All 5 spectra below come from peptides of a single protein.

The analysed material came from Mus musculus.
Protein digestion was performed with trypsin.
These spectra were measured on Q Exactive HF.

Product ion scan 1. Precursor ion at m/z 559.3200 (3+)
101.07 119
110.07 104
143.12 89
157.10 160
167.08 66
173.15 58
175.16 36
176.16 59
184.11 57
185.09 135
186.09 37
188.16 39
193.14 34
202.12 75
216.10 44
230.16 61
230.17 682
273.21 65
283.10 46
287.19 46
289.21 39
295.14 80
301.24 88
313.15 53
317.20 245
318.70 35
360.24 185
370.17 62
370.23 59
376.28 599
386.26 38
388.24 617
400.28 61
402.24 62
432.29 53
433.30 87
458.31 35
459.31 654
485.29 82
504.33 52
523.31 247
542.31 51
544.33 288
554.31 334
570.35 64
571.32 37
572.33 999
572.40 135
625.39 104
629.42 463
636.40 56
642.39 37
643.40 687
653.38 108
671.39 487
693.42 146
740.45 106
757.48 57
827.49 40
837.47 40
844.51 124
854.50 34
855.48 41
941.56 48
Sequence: (+229.16)-SAPSVPSQGLM(+15.99)K(+229.16) (99%)
Interpreted peaks: 572.33 = b4; 643.40 = a5; 230.17 = whole tag; 459.31 = y2-64; 388.24 = b2; 376.28 = y1; 671.39 = b5; 629.42 = y4-64; 554.31 = b4-18; 544.33 = a4; 523.31 = y2; 317.20 = b1; 360.24 = a2; 157.10 = PS-28 internal; 693.42 = y4; 185.09 = PS internal; 572.40 = y3-64; 844.51 = y6-64; 101.07 = Q immonium; 653.38 = b5-18; 485.29 = b3; 295.14 = PSQ-18 internal; 167.08 = PS-18 internal; 370.17 = PSQG internal; 370.23 = b2-18; 757.48 = y5-64; 636.40 = y3; 313.15 = PSQ internal; 941.56 = y7-64; 216.10 = SQ internal; 855.48 = b7; 837.47 = b7-18; 827.49 = a7; 289.21 = a1; 186.09 = QG internal; 318.70 = y3^2

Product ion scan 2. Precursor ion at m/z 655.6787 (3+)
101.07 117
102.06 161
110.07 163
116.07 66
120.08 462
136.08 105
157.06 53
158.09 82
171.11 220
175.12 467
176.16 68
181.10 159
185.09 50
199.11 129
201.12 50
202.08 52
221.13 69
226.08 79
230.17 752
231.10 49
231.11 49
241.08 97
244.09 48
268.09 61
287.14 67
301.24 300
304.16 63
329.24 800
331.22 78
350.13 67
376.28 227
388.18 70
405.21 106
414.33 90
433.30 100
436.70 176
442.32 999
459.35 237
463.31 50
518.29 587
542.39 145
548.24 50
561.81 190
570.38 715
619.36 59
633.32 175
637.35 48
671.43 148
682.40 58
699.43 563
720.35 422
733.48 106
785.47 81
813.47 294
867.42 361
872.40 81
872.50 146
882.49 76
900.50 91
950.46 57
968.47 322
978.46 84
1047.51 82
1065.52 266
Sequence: (+229.16)-VLQENSPTFSDLTER (99%)
Interpreted peaks: 442.32 = b2; 329.24 = b1; 230.17 = whole tag; 570.38 = b3; 518.29 = y4; 699.43 = b4; 175.12 = y1; 120.08 = F immonium; 720.35 = y6; 867.42 = y7; 968.47 = y8; 301.24 = a1; 813.47 = b5; 1065.52 = y9; 171.11 = PT-28 internal; 633.32 = y5; 102.06 = E immonium; 181.10 = PT-18 internal; 671.43 = a4; 872.50 = a6; 542.39 = a3; 199.11 = PT internal; 101.07 = Q immonium; 405.21 = y3; 900.50 = b6; 414.33 = a2; 1047.51 = y9-18; 158.09 = y1-17; 785.47 = a5; 226.08 = EN-18 internal; 882.49 = b6-18; 388.18 = y3-17; 350.13 = FSD internal; 287.14 = y2-17; 304.16 = y2; 682.40 = b4-17; 950.46 = y8-18; 202.08 = NS internal; 548.24 = PTFSD internal; 185.09 = SP internal; 231.10 = TE internal; 244.09 = EN internal

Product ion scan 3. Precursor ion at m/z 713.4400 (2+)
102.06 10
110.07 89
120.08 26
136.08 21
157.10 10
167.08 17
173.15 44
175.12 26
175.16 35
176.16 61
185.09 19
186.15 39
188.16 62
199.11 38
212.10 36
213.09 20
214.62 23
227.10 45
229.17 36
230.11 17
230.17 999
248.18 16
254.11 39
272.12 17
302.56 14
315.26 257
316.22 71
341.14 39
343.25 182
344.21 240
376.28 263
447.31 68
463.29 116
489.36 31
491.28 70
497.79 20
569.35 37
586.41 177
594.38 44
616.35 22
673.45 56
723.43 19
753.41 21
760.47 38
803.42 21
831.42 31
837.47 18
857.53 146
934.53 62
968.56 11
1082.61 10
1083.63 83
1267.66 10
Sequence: (+229.16)-IPEPSSPIK(+229.16) (99%)
Interpreted peaks: 230.17 = whole tag; 376.28 = y1; 315.26 = a1; 343.25 = b1; 586.41 = y3; 857.53 = y6; 1083.63 = y8; 673.45 = y4; 254.11 = PSS-18 internal; 760.47 = y5; 569.35 = b3; 489.36 = y2; 272.12 = PSS internal; 968.56 = y7-18; 102.06 = E immonium
Probably co-isolated: (+229.16)-NFPNEFAK(+229.16), charge 2, m/z 712.90; its peaks: 447.31 = y2; 491.28 = b2; 594.38 = y3; 723.43 = y4; 831.42 = b5; 837.47 = y5; 934.53 = y6

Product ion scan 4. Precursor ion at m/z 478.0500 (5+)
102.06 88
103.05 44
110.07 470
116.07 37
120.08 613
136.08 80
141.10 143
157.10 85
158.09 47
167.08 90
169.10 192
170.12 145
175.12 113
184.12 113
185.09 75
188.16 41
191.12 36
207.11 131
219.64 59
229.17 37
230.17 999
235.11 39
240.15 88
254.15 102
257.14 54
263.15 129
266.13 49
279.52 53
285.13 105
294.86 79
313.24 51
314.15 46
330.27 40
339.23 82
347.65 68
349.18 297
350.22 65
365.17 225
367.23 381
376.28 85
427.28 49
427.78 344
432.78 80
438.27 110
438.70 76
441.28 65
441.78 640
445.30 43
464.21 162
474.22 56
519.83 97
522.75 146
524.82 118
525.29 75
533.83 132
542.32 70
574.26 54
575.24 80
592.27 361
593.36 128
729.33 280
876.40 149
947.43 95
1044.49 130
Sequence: (+229.16)-HASK(+229.16)PSFEPAFHQDSSR (90%)
Interpreted peaks: 230.17 = whole tag; 441.78 = b4^2; 120.08 = F immonium; 110.07 = H immonium; 367.23 = b1; 592.27 = y5; 349.18 = y3; 729.33 = y6; 365.17 = y6^2; 169.10 = PA internal; 464.21 = y4; 876.40 = y7; 522.75 = y9^2; 141.10 = PA-28 internal; 533.83 = b6^2; 207.11 = SF-28 internal; 1044.49 = y9; 263.15 = b3^2; 524.82 = b6-18^2; 175.12 = y1; 184.12 = b1^2; 438.27 = b2; 285.13 = FH internal; 254.15 = b3-18^2; 947.43 = y8; 167.08 = PS-18 internal; 102.06 = E immonium; 157.10 = PS-28 internal; 339.23 = a1; 432.78 = b4-18^2; 575.24 = y5-17; 294.86 = b4^3; 438.70 = y7^2; 185.09 = PS internal; 525.29 = b3; 219.64 = b2^2; 474.22 = y8^2; 257.14 = FH-28 internal; 574.26 = y5-18; 266.13 = HQ internal; 427.28 = SK(+229.16)-18 internal; 158.09 = y1-17; 445.30 = SK(+229.16) internal; 235.11 = SF internal

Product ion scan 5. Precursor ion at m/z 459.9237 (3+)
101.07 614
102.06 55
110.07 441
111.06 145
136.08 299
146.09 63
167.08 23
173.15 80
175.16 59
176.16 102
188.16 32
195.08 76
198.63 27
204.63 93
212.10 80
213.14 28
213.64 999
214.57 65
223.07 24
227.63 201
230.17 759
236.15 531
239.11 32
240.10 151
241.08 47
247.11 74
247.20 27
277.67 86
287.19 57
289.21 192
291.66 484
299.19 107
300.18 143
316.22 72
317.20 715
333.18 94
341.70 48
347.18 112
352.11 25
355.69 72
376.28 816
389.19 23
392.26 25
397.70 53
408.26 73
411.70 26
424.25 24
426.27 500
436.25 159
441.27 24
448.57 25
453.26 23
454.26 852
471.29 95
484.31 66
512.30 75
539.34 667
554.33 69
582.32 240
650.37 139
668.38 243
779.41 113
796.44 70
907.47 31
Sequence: (+229.16)-SHQQEYK(+229.16) (99%)
Interpreted peaks: 454.26 = b2; 376.28 = y1; 230.17 = whole tag; 317.20 = b1; 539.34 = y2; 101.07 = Q immonium; 426.27 = a2; 291.66 = b3^2; 110.07 = H immonium; 136.08 = Y immonium; 668.38 = y3; 582.32 = b3; 227.63 = b2^2; 289.21 = a1; 436.25 = b2-18; 650.37 = y3-18; 779.41 = y4-17; 347.18 = b4-17^2; 355.69 = b4^2; 796.44 = y4; 554.33 = a3; 102.06 = E immonium; 907.47 = y5-17; 411.70 = b5-17^2

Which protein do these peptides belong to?
Myopalladin (Mypn, Q5DTJ9).

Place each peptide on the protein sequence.
HASKPSFEPAFHQDSSR (105-121), VLQENSPTFSDLTER (189-203), IPEPSSPIK (636-644), SAPSVPSQGLMK (847-858), SHQQEYK (894-900).

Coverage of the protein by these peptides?
Coverage 5% (60/1315 residues).